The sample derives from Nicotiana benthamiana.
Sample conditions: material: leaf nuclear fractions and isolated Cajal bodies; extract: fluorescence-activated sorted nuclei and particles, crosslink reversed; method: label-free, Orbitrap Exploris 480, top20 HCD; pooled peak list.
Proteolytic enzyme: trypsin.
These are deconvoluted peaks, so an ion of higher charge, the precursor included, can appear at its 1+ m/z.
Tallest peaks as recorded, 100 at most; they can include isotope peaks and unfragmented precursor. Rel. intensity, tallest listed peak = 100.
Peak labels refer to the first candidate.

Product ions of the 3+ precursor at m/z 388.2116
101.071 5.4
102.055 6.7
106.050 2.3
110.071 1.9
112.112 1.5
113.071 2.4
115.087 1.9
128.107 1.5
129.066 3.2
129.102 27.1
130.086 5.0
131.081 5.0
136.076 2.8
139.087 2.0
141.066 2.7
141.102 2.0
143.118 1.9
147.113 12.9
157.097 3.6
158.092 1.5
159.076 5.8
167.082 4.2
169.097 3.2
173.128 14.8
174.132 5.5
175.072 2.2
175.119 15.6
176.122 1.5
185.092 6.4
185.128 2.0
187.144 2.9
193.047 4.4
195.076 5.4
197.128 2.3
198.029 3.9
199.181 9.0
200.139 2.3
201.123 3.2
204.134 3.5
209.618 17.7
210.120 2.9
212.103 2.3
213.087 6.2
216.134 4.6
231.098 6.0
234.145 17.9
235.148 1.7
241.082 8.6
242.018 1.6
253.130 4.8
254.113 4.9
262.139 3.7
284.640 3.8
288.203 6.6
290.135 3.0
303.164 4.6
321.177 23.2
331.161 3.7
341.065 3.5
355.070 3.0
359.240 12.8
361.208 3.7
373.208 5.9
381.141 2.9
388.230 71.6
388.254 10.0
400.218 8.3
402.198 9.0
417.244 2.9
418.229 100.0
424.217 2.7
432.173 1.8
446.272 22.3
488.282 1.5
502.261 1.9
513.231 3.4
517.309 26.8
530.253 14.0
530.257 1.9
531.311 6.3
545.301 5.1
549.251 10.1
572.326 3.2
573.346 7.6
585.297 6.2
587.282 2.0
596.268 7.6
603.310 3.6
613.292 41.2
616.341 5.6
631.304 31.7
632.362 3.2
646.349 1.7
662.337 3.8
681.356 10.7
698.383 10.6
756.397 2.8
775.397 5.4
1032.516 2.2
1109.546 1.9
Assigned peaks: 147.113 = y1 +K | 234.145 = y2 +S | 321.177 = y3 +S | 418.229 = y4 +P | 209.618 = y4^2 | 531.311 = y5 +L | 632.362 = y6 +T | 200.139 = b2 +KA | 402.198 = b4 +SD | 530.257 = b5 +Q | 631.304 = b6 +T | 129.102 = y1-H2O | 130.086 = y1-NH3 | 216.134 = y2-H2O | 303.164 = y3-H2O | 400.218 = y4-H2O | 513.231 = b5-NH3 | 613.292 = b6-H2O | 502.261 = a5 | 603.310 = a6 | 131.081 = internal AS-CO | 141.066 = internal AS-H2O | 157.097 = internal PS-CO | 159.076 = internal AS | 167.082 = internal PS-H2O | 175.072 = internal SS | 185.092 = internal PS | 432.173 = internal SDQT | 101.071 = Imm-Q | 210.120 = y4^2 iso1 | 235.148 = y2 iso1
Match: KASDQTLPSSK selected as M+1
Conf.: 90%
Mods: none; Calculated monoisotopic mass: 1160.6037 Da; Share of listed intensity explained: 46%; Bond coverage: 8 of 10; Observed mass: 1161.613 Da (M+1 peak); Residues the ladder does not order: K1-A2, S3-D4